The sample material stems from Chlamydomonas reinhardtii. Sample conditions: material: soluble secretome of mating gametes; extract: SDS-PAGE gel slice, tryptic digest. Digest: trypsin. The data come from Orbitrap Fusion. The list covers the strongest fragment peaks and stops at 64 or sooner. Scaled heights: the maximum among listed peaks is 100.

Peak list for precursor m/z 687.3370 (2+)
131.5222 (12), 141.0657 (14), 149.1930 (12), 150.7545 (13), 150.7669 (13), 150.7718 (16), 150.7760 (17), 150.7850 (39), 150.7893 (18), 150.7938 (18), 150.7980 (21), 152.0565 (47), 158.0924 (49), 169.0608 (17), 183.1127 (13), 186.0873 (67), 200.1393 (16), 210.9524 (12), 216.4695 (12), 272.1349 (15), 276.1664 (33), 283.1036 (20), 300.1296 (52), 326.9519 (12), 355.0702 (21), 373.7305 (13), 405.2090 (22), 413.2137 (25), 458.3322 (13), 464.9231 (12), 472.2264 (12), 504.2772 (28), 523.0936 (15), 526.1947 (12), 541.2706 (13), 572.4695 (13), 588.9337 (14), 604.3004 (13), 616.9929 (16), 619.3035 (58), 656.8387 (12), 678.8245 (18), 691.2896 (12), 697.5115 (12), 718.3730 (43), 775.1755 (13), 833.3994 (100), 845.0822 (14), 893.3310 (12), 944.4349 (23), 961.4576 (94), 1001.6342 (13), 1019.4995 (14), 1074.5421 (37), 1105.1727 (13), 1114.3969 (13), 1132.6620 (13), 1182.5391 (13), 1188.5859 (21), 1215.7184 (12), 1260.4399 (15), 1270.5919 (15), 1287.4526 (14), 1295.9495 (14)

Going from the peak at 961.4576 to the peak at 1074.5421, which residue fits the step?
The distance between the peaks is 113.0845, which fits the residue mass of leucine or isoleucine (L/I), 113.0841.

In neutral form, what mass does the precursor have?
With 1.00728 as the proton mass, (m/z − 1.00728) × 2 = 1372.659 Da.

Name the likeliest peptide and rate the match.
#1 NANLQDVDVETR | 99%

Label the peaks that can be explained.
{"y2": 276.1664, "y3": 405.2090, "y4": 504.2772, "y5": 619.3035, "y6": 718.3730, "y7": 833.3994, "y8": 961.4576, "y9": 1074.5421, "y10": 1188.5859, "b2": 186.0873, "b3": 300.1296, "b4": 413.2137, "b5": 541.2706, "y8-NH3": 944.4349, "y8-H2O^2": 472.2264, "b2-NH3": 169.0608, "b3-NH3": 283.1036, "a2": 158.0924, "a3": 272.1349, "prec-NH3^2": 678.8245}

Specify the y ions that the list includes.
y2, y3, y4, y5, y6, y7, y8, y9 and y10.